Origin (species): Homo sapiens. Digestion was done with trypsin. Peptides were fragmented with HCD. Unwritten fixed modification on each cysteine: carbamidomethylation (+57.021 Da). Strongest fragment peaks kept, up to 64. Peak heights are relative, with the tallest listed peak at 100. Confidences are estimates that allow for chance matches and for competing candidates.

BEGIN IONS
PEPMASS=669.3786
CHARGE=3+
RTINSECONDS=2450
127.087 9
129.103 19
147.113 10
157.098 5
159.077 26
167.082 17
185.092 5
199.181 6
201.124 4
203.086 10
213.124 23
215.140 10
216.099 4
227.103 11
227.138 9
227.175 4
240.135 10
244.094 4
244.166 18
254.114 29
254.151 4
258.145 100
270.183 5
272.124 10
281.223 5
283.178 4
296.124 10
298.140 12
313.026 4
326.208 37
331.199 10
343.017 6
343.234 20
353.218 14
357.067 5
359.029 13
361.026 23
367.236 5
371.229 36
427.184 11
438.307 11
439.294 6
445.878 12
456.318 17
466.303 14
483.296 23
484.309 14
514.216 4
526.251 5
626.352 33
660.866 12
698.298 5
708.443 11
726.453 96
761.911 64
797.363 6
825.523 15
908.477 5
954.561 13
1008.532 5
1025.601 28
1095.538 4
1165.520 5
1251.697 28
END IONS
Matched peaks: y1 +K (147.113); y2 +P (244.166); y3 +S (331.199); y7 (726.453); y8 +V (825.523); y9 +E (954.561); y10 +A (1025.601); y12 +PE (1251.697); y12^2 (626.352); y15^2 +PSS (761.911); b2 +TG (159.077); b3 +V (258.145); b4 +L (371.229); b5 +L (484.309); y1-H2O (129.103); y2-NH3 (227.138); y3-H2O^2 (157.098); y7-H2O (708.443); y13-H2O^2 (660.866); b3-H2O (240.135); b4-H2O (353.218); b5-H2O (466.303); a4 (343.234); a5 (456.318); int. PS-H2O (167.082); int. PS (185.092); int. LL-CO (199.181); int. LS (201.124); int. PE (227.103); int. LL (227.175); int. PSS-H2O (254.114); int. VPG (254.151); int. GVL (270.183); int. PSS (272.124); int. PGK (283.178); int. PEA (298.140); int. PEAE (427.184); int. PGKLS (483.296); int. PEAEV (526.251)
Peptide: TGVLLPSSPEAEVPGKLSPK (prob. 0.99)
Calculated monoisotopic mass: 2005.1096 Da
Error: +2.2 ppm
Source protein: NUAK family SNF1-like kinase 1 (NUAK1, O60285)
Protein's organism: Homo sapiens
Precursor neutral mass: 2005.114 Da
Order not shown by the fragments: T1-G2, P6-S8, P9-E10, P14-L17